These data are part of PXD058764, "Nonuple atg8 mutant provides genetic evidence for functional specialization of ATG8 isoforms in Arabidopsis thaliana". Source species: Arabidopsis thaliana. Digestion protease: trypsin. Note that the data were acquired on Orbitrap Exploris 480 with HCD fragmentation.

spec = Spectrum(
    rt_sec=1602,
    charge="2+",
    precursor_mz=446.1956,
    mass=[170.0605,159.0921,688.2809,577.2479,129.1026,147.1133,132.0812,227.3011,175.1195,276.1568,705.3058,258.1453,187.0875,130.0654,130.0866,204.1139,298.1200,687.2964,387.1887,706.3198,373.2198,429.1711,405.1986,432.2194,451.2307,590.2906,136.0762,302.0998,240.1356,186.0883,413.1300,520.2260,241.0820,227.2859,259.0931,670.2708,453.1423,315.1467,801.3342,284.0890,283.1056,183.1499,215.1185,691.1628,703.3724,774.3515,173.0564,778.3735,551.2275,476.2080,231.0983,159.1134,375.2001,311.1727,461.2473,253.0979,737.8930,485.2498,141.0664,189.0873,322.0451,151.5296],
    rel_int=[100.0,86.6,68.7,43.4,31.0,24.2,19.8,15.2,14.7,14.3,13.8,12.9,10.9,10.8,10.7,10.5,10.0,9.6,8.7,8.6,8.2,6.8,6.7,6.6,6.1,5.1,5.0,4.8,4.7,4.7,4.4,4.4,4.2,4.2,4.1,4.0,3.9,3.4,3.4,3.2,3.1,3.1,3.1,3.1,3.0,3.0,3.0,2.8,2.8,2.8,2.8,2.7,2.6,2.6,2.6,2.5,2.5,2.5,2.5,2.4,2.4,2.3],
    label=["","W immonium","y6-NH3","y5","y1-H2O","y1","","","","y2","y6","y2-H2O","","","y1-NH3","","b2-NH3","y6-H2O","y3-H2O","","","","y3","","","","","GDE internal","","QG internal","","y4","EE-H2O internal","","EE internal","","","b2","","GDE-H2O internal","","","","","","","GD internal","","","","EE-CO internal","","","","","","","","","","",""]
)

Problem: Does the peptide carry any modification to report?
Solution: None.

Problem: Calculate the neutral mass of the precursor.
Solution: Take the m/z, subtract 1.00728, multiply what remains by 2, and you get 890.377 Da.

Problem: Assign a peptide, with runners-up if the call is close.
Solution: WQGDEEK
Confidence: 99%
Not ruled out: none

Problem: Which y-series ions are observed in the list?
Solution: y1, y2, y3, y4, y5 and y6.